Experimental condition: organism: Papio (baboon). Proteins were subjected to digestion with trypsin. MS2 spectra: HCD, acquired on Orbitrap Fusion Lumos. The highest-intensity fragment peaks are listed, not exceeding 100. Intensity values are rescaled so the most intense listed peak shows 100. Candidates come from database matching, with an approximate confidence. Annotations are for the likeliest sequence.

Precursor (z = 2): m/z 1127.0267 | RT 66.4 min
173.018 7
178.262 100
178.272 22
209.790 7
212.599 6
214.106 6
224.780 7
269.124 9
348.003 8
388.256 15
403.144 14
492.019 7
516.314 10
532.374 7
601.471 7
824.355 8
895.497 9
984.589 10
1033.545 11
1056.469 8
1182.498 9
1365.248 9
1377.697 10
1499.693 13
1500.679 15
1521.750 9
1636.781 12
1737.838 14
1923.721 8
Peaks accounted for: [(388.256, "y(3)"), (516.314, "y(4)"), (984.589, "y(9)"), (1377.697, "y(12)"), (1521.750, "y(14)"), (1636.781, "y(15)"), (1737.838, "y(16)"), (403.144, "b(4)")]
Top hit: SAEDLTDGSYDDVLNAAQLQK (0.90)
PTMs: none | Formula: C94H149N25O39 | Monoisotopic mass: 2252.0445 Da | Precursor error: -2.5 ppm | Explained intensity: 25% | Bonds covered: 8 of 20 | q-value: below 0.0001 | From protein: Armadillo repeat-containing protein 10 (ARMC10, A0A096MZP9) | Position in protein: 45-65